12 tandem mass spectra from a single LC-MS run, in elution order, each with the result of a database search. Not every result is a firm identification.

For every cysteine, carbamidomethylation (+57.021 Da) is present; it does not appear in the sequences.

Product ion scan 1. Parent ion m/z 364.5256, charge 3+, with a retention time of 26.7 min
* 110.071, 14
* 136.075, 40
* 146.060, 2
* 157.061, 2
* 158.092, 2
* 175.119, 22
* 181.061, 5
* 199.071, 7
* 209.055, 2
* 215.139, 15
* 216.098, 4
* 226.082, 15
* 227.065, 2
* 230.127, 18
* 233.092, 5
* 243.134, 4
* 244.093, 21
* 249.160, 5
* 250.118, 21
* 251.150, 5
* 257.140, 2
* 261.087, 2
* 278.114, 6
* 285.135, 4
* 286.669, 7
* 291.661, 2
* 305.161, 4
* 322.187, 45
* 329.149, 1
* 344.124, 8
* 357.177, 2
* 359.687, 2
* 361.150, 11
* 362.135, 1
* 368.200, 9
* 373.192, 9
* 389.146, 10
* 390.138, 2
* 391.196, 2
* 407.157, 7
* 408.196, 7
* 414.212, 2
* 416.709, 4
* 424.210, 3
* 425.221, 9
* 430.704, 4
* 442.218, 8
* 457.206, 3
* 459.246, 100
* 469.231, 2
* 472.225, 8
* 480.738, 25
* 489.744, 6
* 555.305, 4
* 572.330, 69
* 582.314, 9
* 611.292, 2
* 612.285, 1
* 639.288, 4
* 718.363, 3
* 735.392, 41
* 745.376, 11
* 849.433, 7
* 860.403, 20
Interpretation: IENYLHFR, probability 0.99
Mass error: -0.9 ppm
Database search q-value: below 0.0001
Fragment annotation:
* 110.071, 14 = imm. H
* 136.075, 40 = imm. Y
* 146.060, 2 = ?
* 157.061, 2 = ?
* 158.092, 2 = y_1-NH3
* 175.119, 22 = y_1
* 181.061, 5 = ?
* 199.071, 7 = ?
* 209.055, 2 = ?
* 215.139, 15 = a_2
* 216.098, 4 = internal EN-CO
* 226.082, 15 = internal EN-H2O
* 227.065, 2 = ?
* 230.127, 18 = y_3++
* 233.092, 5 = ?
* 243.134, 4 = b_2
* 244.093, 21 = internal EN
* 249.160, 5 = ?
* 250.118, 21 = internal NY-CO
* 251.150, 5 = internal LH
* 257.140, 2 = internal HF-CO
* 261.087, 2 = ?
* 278.114, 6 = internal NY
* 285.135, 4 = internal HF
* 286.669, 7 = y_4++
* 291.661, 2 = ?
* 305.161, 4 = y_2-NH3
* 322.187, 45 = y_2
* 329.149, 1 = ?
* 344.124, 8 = ?
* 357.177, 2 = b_3
* 359.687, 2 = y_5-NH3++
* 361.150, 11 = ?
* 362.135, 1 = ?
* 368.200, 9 = y_5++
* 373.192, 9 = ?
* 389.146, 10 = internal ENY-H2O
* 390.138, 2 = ?
* 391.196, 2 = internal NYL
* 407.157, 7 = internal ENY
* 408.196, 7 = ?
* 414.212, 2 = internal YLH
* 416.709, 4 = y_6-NH3++
* 424.210, 3 = ?
* 425.221, 9 = y_6++
* 430.704, 4 = ?
* 442.218, 8 = y_3-NH3
* 457.206, 3 = ?
* 459.246, 100 = y_3
* 469.231, 2 = ?
* 472.225, 8 = ?
* 480.738, 25 = y_7-H2O++
* 489.744, 6 = y_7++
* 555.305, 4 = y_4-NH3
* 572.330, 69 = y_4
* 582.314, 9 = ?
* 611.292, 2 = ?
* 612.285, 1 = ?
* 639.288, 4 = ?
* 718.363, 3 = y_5-NH3
* 735.392, 41 = y_5
* 745.376, 11 = ?
* 849.433, 7 = y_6
* 860.403, 20 = ?

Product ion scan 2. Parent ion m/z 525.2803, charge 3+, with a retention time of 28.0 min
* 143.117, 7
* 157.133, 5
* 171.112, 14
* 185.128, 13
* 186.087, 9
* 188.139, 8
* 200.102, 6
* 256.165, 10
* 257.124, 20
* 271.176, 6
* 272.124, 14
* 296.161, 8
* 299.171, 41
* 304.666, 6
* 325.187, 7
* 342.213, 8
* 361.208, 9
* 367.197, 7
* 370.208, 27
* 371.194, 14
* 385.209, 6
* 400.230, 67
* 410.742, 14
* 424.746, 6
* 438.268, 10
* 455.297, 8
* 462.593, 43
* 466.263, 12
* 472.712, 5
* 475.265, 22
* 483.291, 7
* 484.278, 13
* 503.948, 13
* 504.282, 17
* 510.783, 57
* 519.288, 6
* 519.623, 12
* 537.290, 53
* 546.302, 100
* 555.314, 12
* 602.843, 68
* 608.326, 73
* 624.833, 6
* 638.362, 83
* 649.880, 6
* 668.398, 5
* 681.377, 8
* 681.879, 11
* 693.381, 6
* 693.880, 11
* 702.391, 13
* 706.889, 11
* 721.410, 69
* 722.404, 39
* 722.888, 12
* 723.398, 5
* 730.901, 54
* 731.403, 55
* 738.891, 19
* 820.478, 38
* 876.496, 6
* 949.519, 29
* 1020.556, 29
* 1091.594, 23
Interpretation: PDLDRM[+15.9949]EAIVSLAK, probability 0.90
Mass error: +0.6 ppm
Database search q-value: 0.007
Fragment annotation:
* 143.117, 7 = ?
* 157.133, 5 = ?
* 171.112, 14 = ?
* 185.128, 13 = ?
* 186.087, 9 = ?
* 188.139, 8 = ?
* 200.102, 6 = ?
* 256.165, 10 = ?
* 257.124, 20 = ?
* 271.176, 6 = ?
* 272.124, 14 = ?
* 296.161, 8 = ?
* 299.171, 41 = ?
* 304.666, 6 = ?
* 325.187, 7 = ?
* 342.213, 8 = ?
* 361.208, 9 = ?
* 367.197, 7 = ?
* 370.208, 27 = ?
* 371.194, 14 = ?
* 385.209, 6 = ?
* 400.230, 67 = ?
* 410.742, 14 = ?
* 424.746, 6 = ?
* 438.268, 10 = ?
* 455.297, 8 = ?
* 462.593, 43 = ?
* 466.263, 12 = ?
* 472.712, 5 = b_8++
* 475.265, 22 = ?
* 483.291, 7 = ?
* 484.278, 13 = ?
* 503.948, 13 = precursor-CH4SO+++
* 504.282, 17 = precursor-CH4SO+++ iso1
* 510.783, 57 = ?
* 519.288, 6 = ?
* 519.623, 12 = ?
* 537.290, 53 = ?
* 546.302, 100 = ?
* 555.314, 12 = ?
* 602.843, 68 = ?
* 608.326, 73 = ?
* 624.833, 6 = y_11++
* 638.362, 83 = ?
* 649.880, 6 = ?
* 668.398, 5 = ?
* 681.377, 8 = y_12++
* 681.879, 11 = y_12++ iso1
* 693.381, 6 = ?
* 693.880, 11 = ?
* 702.391, 13 = ?
* 706.889, 11 = y_13-CH4SO++
* 721.410, 69 = ?
* 722.404, 39 = ?
* 722.888, 12 = ?
* 723.398, 5 = ?
* 730.901, 54 = ?
* 731.403, 55 = ?
* 738.891, 19 = y_13++
* 820.478, 38 = ?
* 876.496, 6 = ?
* 949.519, 29 = ?
* 1020.556, 29 = ?
* 1091.594, 23 = ?

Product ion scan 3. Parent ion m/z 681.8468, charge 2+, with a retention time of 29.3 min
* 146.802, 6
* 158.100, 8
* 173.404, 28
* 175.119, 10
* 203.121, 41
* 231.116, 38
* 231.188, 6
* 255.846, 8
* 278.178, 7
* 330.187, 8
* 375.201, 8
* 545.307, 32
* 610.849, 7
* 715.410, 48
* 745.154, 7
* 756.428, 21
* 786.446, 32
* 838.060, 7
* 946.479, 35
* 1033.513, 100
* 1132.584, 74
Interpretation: MVVSCAGIGIAER, probability 0.99
Mass error: -0.4 ppm
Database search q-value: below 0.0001
Fragment annotation:
* 146.802, 6 = ?
* 158.100, 8 = ?
* 173.404, 28 = ?
* 175.119, 10 = y_1
* 203.121, 41 = a_2
* 231.116, 38 = b_2
* 231.188, 6 = ?
* 255.846, 8 = ?
* 278.178, 7 = ?
* 330.187, 8 = b_3
* 375.201, 8 = y_3
* 545.307, 32 = y_5
* 610.849, 7 = ?
* 715.410, 48 = y_7
* 745.154, 7 = ?
* 756.428, 21 = ?
* 786.446, 32 = y_8
* 838.060, 7 = ?
* 946.479, 35 = y_9
* 1033.513, 100 = y_10
* 1132.584, 74 = y_11

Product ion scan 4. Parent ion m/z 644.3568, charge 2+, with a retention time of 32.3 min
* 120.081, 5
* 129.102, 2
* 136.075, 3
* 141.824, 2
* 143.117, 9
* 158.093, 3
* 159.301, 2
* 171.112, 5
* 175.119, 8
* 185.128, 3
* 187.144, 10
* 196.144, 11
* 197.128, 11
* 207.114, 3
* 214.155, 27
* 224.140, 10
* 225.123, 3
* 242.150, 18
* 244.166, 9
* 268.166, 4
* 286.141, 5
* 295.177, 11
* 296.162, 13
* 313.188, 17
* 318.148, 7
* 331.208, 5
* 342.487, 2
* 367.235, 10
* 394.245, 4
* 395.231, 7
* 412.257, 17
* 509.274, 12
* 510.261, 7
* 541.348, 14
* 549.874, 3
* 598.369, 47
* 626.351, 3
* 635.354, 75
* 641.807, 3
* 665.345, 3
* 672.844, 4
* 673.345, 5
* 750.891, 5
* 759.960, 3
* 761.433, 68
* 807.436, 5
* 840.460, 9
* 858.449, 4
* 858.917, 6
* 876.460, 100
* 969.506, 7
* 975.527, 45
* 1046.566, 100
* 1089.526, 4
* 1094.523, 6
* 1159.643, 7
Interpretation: QLAVDYGPLGVR, probability 0.99
Mass error: +0.6 ppm
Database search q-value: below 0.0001
Fragment annotation:
* 120.081, 5 = ?
* 129.102, 2 = ?
* 136.075, 3 = imm. Y
* 141.824, 2 = ?
* 143.117, 9 = internal AV-CO
* 158.093, 3 = y_1-NH3
* 159.301, 2 = ?
* 171.112, 5 = internal AV
* 175.119, 8 = y_1
* 185.128, 3 = internal LA
* 187.144, 10 = ?
* 196.144, 11 = ?
* 197.128, 11 = ?
* 207.114, 3 = ?
* 214.155, 27 = a_2
* 224.140, 10 = b_2-H2O
* 225.123, 3 = b_2-NH3
* 242.150, 18 = b_2
* 244.166, 9 = ?
* 268.166, 4 = internal GPL
* 286.141, 5 = internal AVD
* 295.177, 11 = b_3-H2O
* 296.162, 13 = b_3-NH3
* 313.188, 17 = b_3
* 318.148, 7 = internal YGP
* 331.208, 5 = y_3
* 342.487, 2 = ?
* 367.235, 10 = internal PLGV
* 394.245, 4 = b_4-H2O
* 395.231, 7 = b_4-NH3
* 412.257, 17 = b_4
* 509.274, 12 = b_5-H2O
* 510.261, 7 = b_5-NH3
* 541.348, 14 = y_5
* 549.874, 3 = ?
* 598.369, 47 = y_6
* 626.351, 3 = ?
* 635.354, 75 = precursor-H2O++
* 641.807, 3 = ?
* 665.345, 3 = ?
* 672.844, 4 = ?
* 673.345, 5 = ?
* 750.891, 5 = ?
* 759.960, 3 = ?
* 761.433, 68 = y_7
* 807.436, 5 = ?
* 840.460, 9 = ?
* 858.449, 4 = y_8-H2O
* 858.917, 6 = ?
* 876.460, 100 = y_8
* 969.506, 7 = ?
* 975.527, 45 = y_9
* 1046.566, 100 = y_10
* 1089.526, 4 = ?
* 1094.523, 6 = ?
* 1159.643, 7 = y_11

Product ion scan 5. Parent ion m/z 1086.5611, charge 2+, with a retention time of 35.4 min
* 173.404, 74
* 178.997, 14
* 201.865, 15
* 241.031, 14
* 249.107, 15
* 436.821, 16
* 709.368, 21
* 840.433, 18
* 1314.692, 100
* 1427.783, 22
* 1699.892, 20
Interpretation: GSGTGLSGGALPDEEGVLVVTTR, probability 0.60
Fragment annotation:
* 173.404, 74 = ?
* 178.997, 14 = ?
* 201.865, 15 = ?
* 241.031, 14 = ?
* 249.107, 15 = ?
* 436.821, 16 = ?
* 709.368, 21 = ?
* 840.433, 18 = b_11-H2O
* 1314.692, 100 = y_12
* 1427.783, 22 = y_13
* 1699.892, 20 = y_17

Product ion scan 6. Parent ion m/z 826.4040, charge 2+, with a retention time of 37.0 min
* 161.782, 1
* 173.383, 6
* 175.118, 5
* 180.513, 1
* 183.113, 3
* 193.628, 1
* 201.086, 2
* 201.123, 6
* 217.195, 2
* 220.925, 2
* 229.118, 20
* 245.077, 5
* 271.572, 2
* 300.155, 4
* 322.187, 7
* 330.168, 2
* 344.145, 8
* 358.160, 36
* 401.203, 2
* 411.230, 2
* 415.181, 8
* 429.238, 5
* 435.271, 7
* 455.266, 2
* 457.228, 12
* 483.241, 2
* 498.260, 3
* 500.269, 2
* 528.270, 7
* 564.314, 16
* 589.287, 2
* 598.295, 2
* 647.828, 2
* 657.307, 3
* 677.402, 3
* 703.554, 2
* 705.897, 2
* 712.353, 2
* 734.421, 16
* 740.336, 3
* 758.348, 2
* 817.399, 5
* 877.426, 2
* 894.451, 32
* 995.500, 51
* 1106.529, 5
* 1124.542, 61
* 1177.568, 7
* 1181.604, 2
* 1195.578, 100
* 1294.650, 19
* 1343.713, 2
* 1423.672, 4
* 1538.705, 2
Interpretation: LDEVAETCGIELFR, probability 0.99
Mass error: +0.7 ppm
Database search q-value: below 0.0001
Fragment annotation:
* 161.782, 1 = ?
* 173.383, 6 = ?
* 175.118, 5 = y_1
* 180.513, 1 = ?
* 183.113, 3 = ?
* 193.628, 1 = ?
* 201.086, 2 = internal AE
* 201.123, 6 = a_2
* 217.195, 2 = ?
* 220.925, 2 = ?
* 229.118, 20 = b_2
* 245.077, 5 = internal DE
* 271.572, 2 = ?
* 300.155, 4 = internal EVA
* 322.187, 7 = y_2
* 330.168, 2 = a_3
* 344.145, 8 = internal DEV
* 358.160, 36 = b_3
* 401.203, 2 = internal VAET
* 411.230, 2 = ?
* 415.181, 8 = internal DEVA
* 429.238, 5 = a_4
* 435.271, 7 = y_3
* 455.266, 2 = ?
* 457.228, 12 = b_4
* 483.241, 2 = ?
* 498.260, 3 = y_8++
* 500.269, 2 = a_5
* 528.270, 7 = b_5
* 564.314, 16 = y_4
* 589.287, 2 = y_10-H2O++
* 598.295, 2 = y_10++
* 647.828, 2 = y_11++
* 657.307, 3 = b_6
* 677.402, 3 = y_5
* 703.554, 2 = ?
* 705.897, 2 = ?
* 712.353, 2 = y_12++
* 734.421, 16 = y_6
* 740.336, 3 = b_7-H2O
* 758.348, 2 = b_7
* 817.399, 5 = precursor-H2O++
* 877.426, 2 = y_7-NH3
* 894.451, 32 = y_7
* 995.500, 51 = y_8
* 1106.529, 5 = y_9-H2O
* 1124.542, 61 = y_9
* 1177.568, 7 = y_10-H2O
* 1181.604, 2 = ?
* 1195.578, 100 = y_10
* 1294.650, 19 = y_11
* 1343.713, 2 = ?
* 1423.672, 4 = y_12
* 1538.705, 2 = y_13

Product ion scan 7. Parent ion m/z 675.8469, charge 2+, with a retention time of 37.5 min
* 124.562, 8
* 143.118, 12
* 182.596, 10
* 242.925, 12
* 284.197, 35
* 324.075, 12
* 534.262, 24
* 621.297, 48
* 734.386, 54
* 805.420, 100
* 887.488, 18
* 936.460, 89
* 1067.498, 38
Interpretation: GILMMALSNSTGR, probability 0.99
Mass error: -0.2 ppm
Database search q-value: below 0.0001
Fragment annotation:
* 124.562, 8 = ?
* 143.118, 12 = a_2
* 182.596, 10 = ?
* 242.925, 12 = ?
* 284.197, 35 = b_3
* 324.075, 12 = ?
* 534.262, 24 = y_5
* 621.297, 48 = y_6
* 734.386, 54 = y_7
* 805.420, 100 = y_8
* 887.488, 18 = ?
* 936.460, 89 = y_9
* 1067.498, 38 = y_10

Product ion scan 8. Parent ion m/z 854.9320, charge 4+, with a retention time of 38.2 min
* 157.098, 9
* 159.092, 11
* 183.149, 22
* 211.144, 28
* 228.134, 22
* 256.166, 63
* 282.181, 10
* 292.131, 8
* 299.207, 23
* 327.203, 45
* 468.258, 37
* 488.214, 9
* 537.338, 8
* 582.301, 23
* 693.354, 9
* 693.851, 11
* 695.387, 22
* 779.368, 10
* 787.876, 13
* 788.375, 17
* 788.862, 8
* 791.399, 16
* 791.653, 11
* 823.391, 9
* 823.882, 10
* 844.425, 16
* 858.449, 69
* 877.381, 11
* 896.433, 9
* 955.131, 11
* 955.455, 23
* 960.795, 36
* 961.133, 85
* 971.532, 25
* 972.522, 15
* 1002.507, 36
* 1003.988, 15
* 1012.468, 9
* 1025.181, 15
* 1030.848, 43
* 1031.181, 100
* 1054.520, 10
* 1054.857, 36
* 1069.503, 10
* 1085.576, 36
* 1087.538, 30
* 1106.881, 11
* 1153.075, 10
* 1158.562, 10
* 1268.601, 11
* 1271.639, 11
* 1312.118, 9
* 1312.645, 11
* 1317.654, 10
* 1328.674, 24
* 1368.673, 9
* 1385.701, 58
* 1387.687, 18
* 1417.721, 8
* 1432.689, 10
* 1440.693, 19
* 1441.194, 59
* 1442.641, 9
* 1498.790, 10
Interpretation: VGVAPLPTFSGHSYPGYSTIGGWNLYINPHSK, probability 0.90
Mass error: -0.0 ppm
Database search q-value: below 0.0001
Fragment annotation:
* 157.098, 9 = b_2
* 159.092, 11 = imm. W
* 183.149, 22 = internal PL-CO
* 211.144, 28 = internal PL
* 228.134, 22 = internal NL
* 256.166, 63 = b_3
* 282.181, 10 = internal APL
* 292.131, 8 = internal FSG
* 299.207, 23 = a_4
* 327.203, 45 = b_4
* 468.258, 37 = y_4
* 488.214, 9 = ?
* 537.338, 8 = b_6
* 582.301, 23 = y_5
* 693.354, 9 = y_12++
* 693.851, 11 = y_12++ iso1
* 695.387, 22 = y_6
* 779.368, 10 = ?
* 787.876, 13 = ?
* 788.375, 17 = ?
* 788.862, 8 = ?
* 791.399, 16 = ?
* 791.653, 11 = ?
* 823.391, 9 = ?
* 823.882, 10 = ?
* 844.425, 16 = ?
* 858.449, 69 = y_7
* 877.381, 11 = ?
* 896.433, 9 = ?
* 955.131, 11 = ?
* 955.455, 23 = ?
* 960.795, 36 = y_26+++
* 961.133, 85 = y_26+++ iso1
* 971.532, 25 = y_8
* 972.522, 15 = ?
* 1002.507, 36 = y_18++
* 1003.988, 15 = ?
* 1012.468, 9 = ?
* 1025.181, 15 = ?
* 1030.848, 43 = y_28+++
* 1031.181, 100 = y_28+++ iso1
* 1054.520, 10 = y_29+++
* 1054.857, 36 = ?
* 1069.503, 10 = ?
* 1085.576, 36 = y_9
* 1087.538, 30 = y_30+++
* 1106.881, 11 = ?
* 1153.075, 10 = ?
* 1158.562, 10 = ?
* 1268.601, 11 = ?
* 1271.639, 11 = y_10
* 1312.118, 9 = ?
* 1312.645, 11 = ?
* 1317.654, 10 = ?
* 1328.674, 24 = y_11
* 1368.673, 9 = y_12-NH3
* 1385.701, 58 = y_12
* 1387.687, 18 = ?
* 1417.721, 8 = ?
* 1432.689, 10 = ?
* 1440.693, 19 = y_26++
* 1441.194, 59 = y_26++ iso1
* 1442.641, 9 = ?
* 1498.790, 10 = y_13

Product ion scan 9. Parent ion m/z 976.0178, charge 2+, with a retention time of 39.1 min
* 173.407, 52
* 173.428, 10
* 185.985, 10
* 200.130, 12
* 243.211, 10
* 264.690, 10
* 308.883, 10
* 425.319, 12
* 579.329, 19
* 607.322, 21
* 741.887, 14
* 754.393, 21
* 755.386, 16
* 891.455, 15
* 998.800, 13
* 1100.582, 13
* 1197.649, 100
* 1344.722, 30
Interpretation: AVIADHFPEVEVLENLR, probability 0.60
Fragment annotation:
* 173.407, 52 = ?
* 173.428, 10 = ?
* 185.985, 10 = ?
* 200.130, 12 = ?
* 243.211, 10 = ?
* 264.690, 10 = ?
* 308.883, 10 = ?
* 425.319, 12 = ?
* 579.329, 19 = a_6
* 607.322, 21 = b_6
* 741.887, 14 = ?
* 754.393, 21 = b_7
* 755.386, 16 = ?
* 891.455, 15 = ?
* 998.800, 13 = ?
* 1100.582, 13 = ?
* 1197.649, 100 = y_10
* 1344.722, 30 = y_11

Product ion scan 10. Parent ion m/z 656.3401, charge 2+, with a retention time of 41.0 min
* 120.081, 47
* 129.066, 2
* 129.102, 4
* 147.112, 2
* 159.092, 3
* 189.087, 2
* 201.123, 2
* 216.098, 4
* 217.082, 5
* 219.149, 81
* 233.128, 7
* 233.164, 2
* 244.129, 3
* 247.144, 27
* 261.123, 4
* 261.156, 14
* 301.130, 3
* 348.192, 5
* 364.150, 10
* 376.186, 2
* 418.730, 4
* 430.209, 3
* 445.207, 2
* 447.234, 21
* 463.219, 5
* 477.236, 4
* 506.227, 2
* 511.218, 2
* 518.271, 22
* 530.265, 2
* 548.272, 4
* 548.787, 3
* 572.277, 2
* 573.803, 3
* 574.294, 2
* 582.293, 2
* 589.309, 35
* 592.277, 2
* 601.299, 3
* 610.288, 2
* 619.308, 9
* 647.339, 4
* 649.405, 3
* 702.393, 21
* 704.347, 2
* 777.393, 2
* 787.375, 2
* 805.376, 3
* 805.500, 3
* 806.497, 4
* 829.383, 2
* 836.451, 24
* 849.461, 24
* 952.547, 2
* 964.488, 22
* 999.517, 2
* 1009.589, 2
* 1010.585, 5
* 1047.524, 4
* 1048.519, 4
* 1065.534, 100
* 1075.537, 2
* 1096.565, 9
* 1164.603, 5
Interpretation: FVTDFIAAWNK, probability 0.99
Mass error: -0.2 ppm
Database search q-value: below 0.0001
Fragment annotation:
* 120.081, 47 = imm. F
* 129.066, 2 = ?
* 129.102, 4 = y_1-H2O
* 147.112, 2 = y_1
* 159.092, 3 = imm. W
* 189.087, 2 = internal TD-CO
* 201.123, 2 = internal VT
* 216.098, 4 = ?
* 217.082, 5 = internal TD
* 219.149, 81 = a_2
* 233.128, 7 = ?
* 233.164, 2 = ?
* 244.129, 3 = y_2-NH3
* 247.144, 27 = b_2
* 261.123, 4 = ?
* 261.156, 14 = y_2
* 301.130, 3 = internal WN
* 348.192, 5 = b_3
* 364.150, 10 = internal TDF
* 376.186, 2 = internal DFI
* 418.730, 4 = ?
* 430.209, 3 = y_3-NH3
* 445.207, 2 = b_4-H2O
* 447.234, 21 = y_3
* 463.219, 5 = b_4
* 477.236, 4 = internal TDFI
* 506.227, 2 = ?
* 511.218, 2 = ?
* 518.271, 22 = y_4
* 530.265, 2 = ?
* 548.272, 4 = ?
* 548.787, 3 = ?
* 572.277, 2 = y_5-NH3
* 573.803, 3 = y_10-H2O++
* 574.294, 2 = y_10-NH3++
* 582.293, 2 = a_5
* 589.309, 35 = y_5
* 592.277, 2 = b_5-H2O
* 601.299, 3 = ?
* 610.288, 2 = b_5
* 619.308, 9 = ?
* 647.339, 4 = precursor-H2O++
* 649.405, 3 = ?
* 702.393, 21 = y_6
* 704.347, 2 = ?
* 777.393, 2 = ?
* 787.375, 2 = ?
* 805.376, 3 = ?
* 805.500, 3 = ?
* 806.497, 4 = ?
* 829.383, 2 = ?
* 836.451, 24 = ?
* 849.461, 24 = y_7
* 952.547, 2 = ?
* 964.488, 22 = y_8
* 999.517, 2 = ?
* 1009.589, 2 = ?
* 1010.585, 5 = ?
* 1047.524, 4 = y_9-H2O
* 1048.519, 4 = y_9-H2O iso1
* 1065.534, 100 = y_9
* 1075.537, 2 = ?
* 1096.565, 9 = ?
* 1164.603, 5 = y_10

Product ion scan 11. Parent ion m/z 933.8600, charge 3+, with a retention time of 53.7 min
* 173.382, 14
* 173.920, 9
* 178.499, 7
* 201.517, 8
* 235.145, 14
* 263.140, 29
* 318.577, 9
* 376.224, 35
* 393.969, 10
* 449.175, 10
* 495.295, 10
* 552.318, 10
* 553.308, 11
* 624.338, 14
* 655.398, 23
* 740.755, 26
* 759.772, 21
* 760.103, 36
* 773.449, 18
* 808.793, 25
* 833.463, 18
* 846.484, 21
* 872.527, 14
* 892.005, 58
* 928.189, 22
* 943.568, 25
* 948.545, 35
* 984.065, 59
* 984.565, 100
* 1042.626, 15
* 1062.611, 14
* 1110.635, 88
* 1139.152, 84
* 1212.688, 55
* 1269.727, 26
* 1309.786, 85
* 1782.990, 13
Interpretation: VYLFGPGVALGESSIPAVVAVLEDLRK, probability 0.90
Mass error: -0.0 ppm
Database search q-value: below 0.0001
Fragment annotation:
* 173.382, 14 = ?
* 173.920, 9 = ?
* 178.499, 7 = ?
* 201.517, 8 = ?
* 235.145, 14 = a_2
* 263.140, 29 = b_2
* 318.577, 9 = ?
* 376.224, 35 = b_3
* 393.969, 10 = ?
* 449.175, 10 = ?
* 495.295, 10 = internal PGVALG
* 552.318, 10 = ?
* 553.308, 11 = ?
* 624.338, 14 = ?
* 655.398, 23 = y_12++
* 740.755, 26 = ?
* 759.772, 21 = ?
* 760.103, 36 = ?
* 773.449, 18 = y_6
* 808.793, 25 = y_24+++
* 833.463, 18 = b_8
* 846.484, 21 = y_25+++
* 872.527, 14 = y_7
* 892.005, 58 = y_17++
* 928.189, 22 = precursor-NH3+++
* 943.568, 25 = y_8
* 948.545, 35 = y_18++
* 984.065, 59 = y_19++
* 984.565, 100 = y_19++ iso1
* 1042.626, 15 = y_9
* 1062.611, 14 = ?
* 1110.635, 88 = y_22++
* 1139.152, 84 = y_23++
* 1212.688, 55 = y_24++
* 1269.727, 26 = ?
* 1309.786, 85 = y_12
* 1782.990, 13 = y_17

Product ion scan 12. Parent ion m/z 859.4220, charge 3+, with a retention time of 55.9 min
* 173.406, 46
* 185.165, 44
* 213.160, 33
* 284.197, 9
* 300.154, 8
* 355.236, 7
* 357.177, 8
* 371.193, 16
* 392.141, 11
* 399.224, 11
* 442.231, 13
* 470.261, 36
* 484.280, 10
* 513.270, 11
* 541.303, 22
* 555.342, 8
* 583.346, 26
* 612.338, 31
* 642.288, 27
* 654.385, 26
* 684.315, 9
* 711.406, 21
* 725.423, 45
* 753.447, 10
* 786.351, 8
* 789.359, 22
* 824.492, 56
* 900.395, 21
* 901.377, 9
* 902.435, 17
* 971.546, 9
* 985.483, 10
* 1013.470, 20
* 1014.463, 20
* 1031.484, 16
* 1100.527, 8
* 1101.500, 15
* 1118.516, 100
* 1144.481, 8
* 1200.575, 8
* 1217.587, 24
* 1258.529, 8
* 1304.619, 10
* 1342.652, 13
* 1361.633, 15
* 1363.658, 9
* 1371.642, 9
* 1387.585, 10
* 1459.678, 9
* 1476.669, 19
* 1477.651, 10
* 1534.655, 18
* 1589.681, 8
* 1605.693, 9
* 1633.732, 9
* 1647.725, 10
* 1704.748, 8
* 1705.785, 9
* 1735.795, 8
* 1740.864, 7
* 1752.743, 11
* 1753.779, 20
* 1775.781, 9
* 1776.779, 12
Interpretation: VIADAIAAVFEDGSVSELFHGDNLS, probability 0.99
Mass error: -0.0 ppm
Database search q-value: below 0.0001
Fragment annotation:
* 173.406, 46 = ?
* 185.165, 44 = a_2
* 213.160, 33 = b_2
* 284.197, 9 = b_3
* 300.154, 8 = internal IAD
* 355.236, 7 = internal IAAV
* 357.177, 8 = ?
* 371.193, 16 = internal IADA
* 392.141, 11 = ?
* 399.224, 11 = b_4
* 442.231, 13 = ?
* 470.261, 36 = b_5
* 484.280, 10 = ?
* 513.270, 11 = ?
* 541.303, 22 = ?
* 555.342, 8 = ?
* 583.346, 26 = b_6
* 612.338, 31 = ?
* 642.288, 27 = y_6
* 654.385, 26 = b_7
* 684.315, 9 = ?
* 711.406, 21 = ?
* 725.423, 45 = b_8
* 753.447, 10 = ?
* 786.351, 8 = ?
* 789.359, 22 = y_7
* 824.492, 56 = b_9
* 900.395, 21 = ?
* 901.377, 9 = ?
* 902.435, 17 = y_8
* 971.546, 9 = b_10
* 985.483, 10 = ?
* 1013.470, 20 = y_9-H2O
* 1014.463, 20 = y_9-NH3
* 1031.484, 16 = y_9
* 1100.527, 8 = ?
* 1101.500, 15 = y_10-NH3
* 1118.516, 100 = y_10
* 1144.481, 8 = ?
* 1200.575, 8 = y_11-NH3
* 1217.587, 24 = y_11
* 1258.529, 8 = ?
* 1304.619, 10 = y_12
* 1342.652, 13 = ?
* 1361.633, 15 = y_13
* 1363.658, 9 = ?
* 1371.642, 9 = ?
* 1387.585, 10 = ?
* 1459.678, 9 = ?
* 1476.669, 19 = y_14
* 1477.651, 10 = ?
* 1534.655, 18 = ?
* 1589.681, 8 = ?
* 1605.693, 9 = y_15
* 1633.732, 9 = ?
* 1647.725, 10 = ?
* 1704.748, 8 = ?
* 1705.785, 9 = ?
* 1735.795, 8 = ?
* 1740.864, 7 = ?
* 1752.743, 11 = ?
* 1753.779, 20 = ?
* 1775.781, 9 = ?
* 1776.779, 12 = ?

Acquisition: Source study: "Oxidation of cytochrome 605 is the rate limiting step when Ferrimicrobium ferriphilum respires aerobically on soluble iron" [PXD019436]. In terms of species, the sample is from Ferrimicrobium acidiphilum DSM 19497. Conditions of this sample: strain: DSM 19497; material: cells. Proteins were digested with trypsin. MS2 spectra: HCD, acquired on Orbitrap Fusion.